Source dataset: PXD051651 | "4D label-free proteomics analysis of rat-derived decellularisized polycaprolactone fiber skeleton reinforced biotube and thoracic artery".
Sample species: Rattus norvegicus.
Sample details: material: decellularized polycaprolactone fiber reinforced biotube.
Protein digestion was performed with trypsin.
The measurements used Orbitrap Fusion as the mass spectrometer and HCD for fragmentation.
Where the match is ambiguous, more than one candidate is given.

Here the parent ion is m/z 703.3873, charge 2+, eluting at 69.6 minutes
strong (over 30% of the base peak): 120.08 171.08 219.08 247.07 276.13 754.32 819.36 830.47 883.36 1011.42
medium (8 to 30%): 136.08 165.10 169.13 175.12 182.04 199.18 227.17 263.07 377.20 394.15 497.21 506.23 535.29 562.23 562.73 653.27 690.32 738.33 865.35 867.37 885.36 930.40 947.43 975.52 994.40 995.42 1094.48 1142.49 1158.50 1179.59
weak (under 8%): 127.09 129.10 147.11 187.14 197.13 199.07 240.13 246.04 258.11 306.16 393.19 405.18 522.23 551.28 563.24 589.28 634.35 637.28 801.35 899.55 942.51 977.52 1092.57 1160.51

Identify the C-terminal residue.
Arginine, written R.

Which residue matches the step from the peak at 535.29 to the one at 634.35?
They sit 99.06 apart, and that matches valine (V) (residue mass 99.07).

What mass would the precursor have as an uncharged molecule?
It is 1404.760 Da, since (m/z − 1.00728) × 2 gives that value.

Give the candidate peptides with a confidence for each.
LLSDFPVVSTATR [0.99]

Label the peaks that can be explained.
175.12 y_1, 535.29 y_5, 634.35 y_6, 830.47 y_8, 1092.57 y_10, 1179.59 y_11, 227.17 b_2, 199.18 a_2, 120.08 F immonium

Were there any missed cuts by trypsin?
No.

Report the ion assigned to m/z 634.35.
m/z 634.35 represents y_6, namely the last 6 residues (VSTATR), charge 1+.

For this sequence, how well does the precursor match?
-0.9 ppm, based on a calculated m/z of 703.3879.

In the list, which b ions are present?
b2.